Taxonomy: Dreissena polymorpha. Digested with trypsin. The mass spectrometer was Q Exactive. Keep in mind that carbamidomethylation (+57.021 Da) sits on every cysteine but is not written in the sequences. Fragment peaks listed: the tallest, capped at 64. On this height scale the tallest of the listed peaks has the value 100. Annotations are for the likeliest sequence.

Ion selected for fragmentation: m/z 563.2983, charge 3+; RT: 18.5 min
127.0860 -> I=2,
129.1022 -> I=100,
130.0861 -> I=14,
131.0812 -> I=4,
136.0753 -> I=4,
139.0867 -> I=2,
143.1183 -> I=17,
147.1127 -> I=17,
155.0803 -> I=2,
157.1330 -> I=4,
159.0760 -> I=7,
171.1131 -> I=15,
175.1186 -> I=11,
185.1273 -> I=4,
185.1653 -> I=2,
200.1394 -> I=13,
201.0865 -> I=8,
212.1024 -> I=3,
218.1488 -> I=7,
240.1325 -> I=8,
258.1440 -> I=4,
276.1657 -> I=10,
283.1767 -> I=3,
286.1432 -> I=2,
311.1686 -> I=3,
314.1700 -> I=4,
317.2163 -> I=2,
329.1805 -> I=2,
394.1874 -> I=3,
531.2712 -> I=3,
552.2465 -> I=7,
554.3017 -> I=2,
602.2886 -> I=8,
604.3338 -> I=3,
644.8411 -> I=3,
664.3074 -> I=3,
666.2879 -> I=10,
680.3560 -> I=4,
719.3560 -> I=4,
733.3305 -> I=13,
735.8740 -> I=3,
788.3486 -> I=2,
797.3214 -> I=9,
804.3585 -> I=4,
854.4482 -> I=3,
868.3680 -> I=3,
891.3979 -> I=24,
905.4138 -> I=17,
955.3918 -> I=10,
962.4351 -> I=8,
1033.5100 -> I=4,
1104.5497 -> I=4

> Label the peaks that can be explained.
m/z 147.1127: y1
m/z 218.1488: y2
m/z 317.2163: y3
m/z 604.3338: y6
m/z 719.3560: y7
m/z 905.4138: y9
m/z 1033.5100: y10
m/z 1104.5497: y11
m/z 644.8411: y13²⁺
m/z 680.3560: y14²⁺
m/z 200.1394: b2
m/z 329.1805: b3
m/z 735.8740: b15²⁺
m/z 129.1022: y1-H2O
m/z 130.0861: y1-NH3
m/z 311.1686: b3-H2O
m/z 314.1700: internal EAL

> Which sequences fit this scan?
AKEALAAKGEDSAEVAK
P(correct): 99%
Not ruled out: none close
Probable second peptide in the scan: VASAMNTEM(ox)R [z=2] - b2 171.1131, y1 175.1186, b3 258.1440, y4 552.2465, y5 666.2879, y6 797.3214, b8 804.3585, y7 868.3680, y8 955.3918